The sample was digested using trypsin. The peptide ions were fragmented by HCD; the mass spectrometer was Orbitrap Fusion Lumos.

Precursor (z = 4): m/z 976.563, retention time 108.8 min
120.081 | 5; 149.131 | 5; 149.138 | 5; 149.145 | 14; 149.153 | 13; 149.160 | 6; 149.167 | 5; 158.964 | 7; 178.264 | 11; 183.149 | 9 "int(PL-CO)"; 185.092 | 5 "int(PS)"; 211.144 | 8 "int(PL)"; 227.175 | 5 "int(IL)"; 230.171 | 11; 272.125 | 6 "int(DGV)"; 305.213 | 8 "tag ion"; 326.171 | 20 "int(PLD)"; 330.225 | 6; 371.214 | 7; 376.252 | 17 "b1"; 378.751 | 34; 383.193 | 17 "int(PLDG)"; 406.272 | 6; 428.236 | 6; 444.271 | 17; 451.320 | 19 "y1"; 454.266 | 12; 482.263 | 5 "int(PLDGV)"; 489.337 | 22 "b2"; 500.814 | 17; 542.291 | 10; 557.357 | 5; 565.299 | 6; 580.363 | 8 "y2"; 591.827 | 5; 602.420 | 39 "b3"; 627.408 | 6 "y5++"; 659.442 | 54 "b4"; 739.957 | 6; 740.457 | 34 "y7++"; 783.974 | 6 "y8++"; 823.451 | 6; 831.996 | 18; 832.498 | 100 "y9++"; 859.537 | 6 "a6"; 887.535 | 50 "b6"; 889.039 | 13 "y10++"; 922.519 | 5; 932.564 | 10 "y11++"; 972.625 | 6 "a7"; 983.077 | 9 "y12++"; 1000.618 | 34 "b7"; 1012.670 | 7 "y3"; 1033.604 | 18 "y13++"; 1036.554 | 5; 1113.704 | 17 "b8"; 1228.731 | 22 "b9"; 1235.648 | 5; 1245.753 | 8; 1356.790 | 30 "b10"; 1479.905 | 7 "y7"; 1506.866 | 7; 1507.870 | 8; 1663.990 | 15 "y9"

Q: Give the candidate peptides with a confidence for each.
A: (tmtpro)-AILGPMLLDQPLDGVTTSLPSPEQLK(tmtpro)EK(tmtpro) 99%